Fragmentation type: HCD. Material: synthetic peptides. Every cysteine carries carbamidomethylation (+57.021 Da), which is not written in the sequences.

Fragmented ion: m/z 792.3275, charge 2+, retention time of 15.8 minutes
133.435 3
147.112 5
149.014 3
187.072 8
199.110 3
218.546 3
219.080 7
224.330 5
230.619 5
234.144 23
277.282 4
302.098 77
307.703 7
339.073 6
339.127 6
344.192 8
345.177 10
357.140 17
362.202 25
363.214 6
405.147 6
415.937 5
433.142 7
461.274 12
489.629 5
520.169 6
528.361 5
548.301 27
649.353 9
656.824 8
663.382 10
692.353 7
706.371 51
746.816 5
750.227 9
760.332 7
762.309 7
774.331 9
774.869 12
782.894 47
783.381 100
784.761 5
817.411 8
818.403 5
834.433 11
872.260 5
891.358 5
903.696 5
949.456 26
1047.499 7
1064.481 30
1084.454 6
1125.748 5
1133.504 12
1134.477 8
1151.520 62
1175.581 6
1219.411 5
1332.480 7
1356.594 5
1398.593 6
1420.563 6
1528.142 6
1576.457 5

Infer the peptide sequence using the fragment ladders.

Precursor neutral mass is 1582.640 Da (m/z 792.3275, charge state 2+).

Reading from the C-terminal end, the y series starts at water plus a proton (19.018):
y1 147.112: +128.094 = K
y2 234.144: +87.032 = S
y3 362.202: +128.058 = Q
y4 461.274: +99.072 = V
y5 548.301: +87.027 = S
y6 649.353: +101.052 = T
y7 706.371: +57.018 = G
y8 834.433: +128.062 = Q
y9 949.456: +115.023 = D
y10 1064.481: +115.025 = D
y11 1151.520: +87.039 = S
From the last y ion to the intact peptide (MH+): 432.13 = an open gap

The b ions, taken from the N-terminus, build up from a proton (1.007):
b ion 187.072: +186.065 = a gap that could be W, or A + D, or E + G
b ion 302.098: +115.026 = D
b ion 433.142: +131.044 = M
b ion 520.169: +87.027 = S
b ion 750.227: +230.058 = a mass that would fit D + D

Reading, N- to C-terminus: [gap 186.065]DMSDDQGTSVQSK (unresolved stretches are given as masses).

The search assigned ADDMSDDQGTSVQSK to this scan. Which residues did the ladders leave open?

The gap of 186.065 is AD, calculated 186.064.
Whole peptide: calculated 1582.642 Da, measured 1582.640.

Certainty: 99%
Peak identities:
147.11	y1
187.07	b2
219.08	int(MS)
234.14	y2
302.10	b3
344.19	y3-18
345.18	y3-17
362.20	y3
433.14	b4
461.27	y4
520.17	b5
548.30	y5
649.35	y6
706.37	y7
750.23	b7
817.41	y8-17
834.43	y8
949.46	y9
1064.48	y10
1133.50	y11-18
1134.48	y11-17
1151.52	y11
1332.48	b13-18